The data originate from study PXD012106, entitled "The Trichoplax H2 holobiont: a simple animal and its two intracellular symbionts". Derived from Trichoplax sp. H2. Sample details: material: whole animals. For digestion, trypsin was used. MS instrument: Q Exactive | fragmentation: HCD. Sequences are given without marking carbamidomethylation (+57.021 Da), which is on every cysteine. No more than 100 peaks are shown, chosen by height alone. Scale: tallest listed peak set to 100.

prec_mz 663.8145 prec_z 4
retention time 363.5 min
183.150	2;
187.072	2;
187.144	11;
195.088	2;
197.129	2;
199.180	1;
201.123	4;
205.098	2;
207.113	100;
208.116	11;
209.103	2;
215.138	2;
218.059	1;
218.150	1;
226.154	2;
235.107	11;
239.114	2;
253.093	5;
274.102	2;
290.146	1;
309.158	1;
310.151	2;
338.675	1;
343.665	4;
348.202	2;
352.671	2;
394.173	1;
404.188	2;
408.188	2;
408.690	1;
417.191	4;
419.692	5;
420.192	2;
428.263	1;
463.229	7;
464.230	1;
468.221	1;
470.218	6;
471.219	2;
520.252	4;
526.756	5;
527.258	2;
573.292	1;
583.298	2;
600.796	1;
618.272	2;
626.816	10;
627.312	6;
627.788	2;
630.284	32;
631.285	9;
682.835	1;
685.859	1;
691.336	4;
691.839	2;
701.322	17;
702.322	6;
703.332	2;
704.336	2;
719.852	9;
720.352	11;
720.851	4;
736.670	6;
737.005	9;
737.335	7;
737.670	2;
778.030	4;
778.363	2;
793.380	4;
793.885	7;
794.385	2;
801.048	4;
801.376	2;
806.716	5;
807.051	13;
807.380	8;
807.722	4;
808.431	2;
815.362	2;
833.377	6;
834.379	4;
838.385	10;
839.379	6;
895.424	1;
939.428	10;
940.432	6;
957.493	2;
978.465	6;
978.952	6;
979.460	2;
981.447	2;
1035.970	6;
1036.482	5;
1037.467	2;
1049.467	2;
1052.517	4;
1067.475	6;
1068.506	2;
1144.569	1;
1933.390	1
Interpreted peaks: 290.146 y2 +DR, 404.188 y3 +N, 630.284 y5 +PE, 701.322 y6 +A, 838.385 y7 +H, 419.692 y7++, 939.428 y8 +T, 470.218 y8++, 1052.517 y9 +L, 526.756 y9++, 583.298 y10++ +L, 626.816 y11++ +S, 691.336 y12++ +E, 719.852 y13++ +G, 793.380 y14++ +F, 978.465 y18++, 1035.970 y19++ +D, 736.670 y20+++ +H, 806.716 y22+++ +PL, 235.107 b2 +SF, 1067.475 b10, 682.835 y12-NH3++, 1049.467 b10-H2O, 207.113 a2, 187.072 int(GE), 187.144 int(LT-CO), 197.129 int(LT-H2O), 201.123 int(SL), 205.098 int(FG), 209.103 int(HA), 215.138 int(LT), 239.114 int(TH), 253.093 int(HD), 274.102 int(GES), 310.151 int(THA), 348.202 int(PLH), 463.229 int(PLHD), 520.252 int(PLHDG), 208.116 a2 isotope, 420.192 y7++ isotope, 464.230 int(PLHD) isotope, 527.258 y9++ isotope, 631.285 y5 isotope, 691.839 y12++ isotope, 702.322 y6 isotope, 703.332 y6 2nd isotope, 720.352 y13++ isotope, 720.851 y13++ 2nd isotope, 737.005 y20+++ isotope, 737.335 y20+++ 2nd isotope, 737.670 y20+++ 3rd isotope, 793.885 y14++ isotope, 794.385 y14++ 2nd isotope, 807.051 y22+++ isotope, 807.380 y22+++ 2nd isotope, 807.722 y22+++ 3rd isotope, 940.432 y8 isotope
Candidates:
1) SFPLHDGPSEFGESLLTHAPENDR | high, 99%
Monoisotopic mass: 2651.2252 Da
Error: +1.4 ppm
Explained intensity: 80%